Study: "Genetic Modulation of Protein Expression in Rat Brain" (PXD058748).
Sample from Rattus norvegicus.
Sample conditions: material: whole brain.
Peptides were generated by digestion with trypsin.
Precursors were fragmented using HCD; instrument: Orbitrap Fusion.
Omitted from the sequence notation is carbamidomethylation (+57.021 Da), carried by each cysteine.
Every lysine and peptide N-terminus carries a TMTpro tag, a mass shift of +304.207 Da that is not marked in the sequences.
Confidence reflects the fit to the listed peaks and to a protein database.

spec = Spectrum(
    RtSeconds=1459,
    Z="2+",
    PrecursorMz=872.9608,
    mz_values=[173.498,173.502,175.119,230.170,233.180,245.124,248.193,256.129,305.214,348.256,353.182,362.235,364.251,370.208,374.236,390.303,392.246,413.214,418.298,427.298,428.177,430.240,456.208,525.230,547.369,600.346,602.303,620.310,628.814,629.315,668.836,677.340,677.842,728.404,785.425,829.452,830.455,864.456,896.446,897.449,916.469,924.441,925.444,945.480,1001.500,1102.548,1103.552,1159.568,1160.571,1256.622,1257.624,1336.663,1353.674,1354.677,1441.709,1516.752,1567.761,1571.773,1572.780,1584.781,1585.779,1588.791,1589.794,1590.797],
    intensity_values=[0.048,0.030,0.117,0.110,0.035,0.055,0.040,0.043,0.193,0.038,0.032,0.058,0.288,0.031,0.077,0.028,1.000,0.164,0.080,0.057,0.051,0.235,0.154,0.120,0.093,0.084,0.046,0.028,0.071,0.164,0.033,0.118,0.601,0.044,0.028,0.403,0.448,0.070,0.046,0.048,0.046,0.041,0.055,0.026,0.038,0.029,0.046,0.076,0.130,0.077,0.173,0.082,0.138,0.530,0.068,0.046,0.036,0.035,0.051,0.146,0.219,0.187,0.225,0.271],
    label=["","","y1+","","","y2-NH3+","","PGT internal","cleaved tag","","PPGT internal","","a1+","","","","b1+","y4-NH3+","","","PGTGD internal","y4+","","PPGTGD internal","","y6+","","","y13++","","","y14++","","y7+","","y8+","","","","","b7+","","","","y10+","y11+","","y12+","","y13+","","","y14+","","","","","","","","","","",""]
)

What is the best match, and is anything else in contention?
SPPGTGDTQGLPASR [0.99]

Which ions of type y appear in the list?
y1, y4, y6, y7, y8, y10, y11, y12, y13 and y14.

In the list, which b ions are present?
b1 and b7.

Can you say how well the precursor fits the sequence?
The m/z should be 872.9611 in theory, so the error is -0.3 ppm.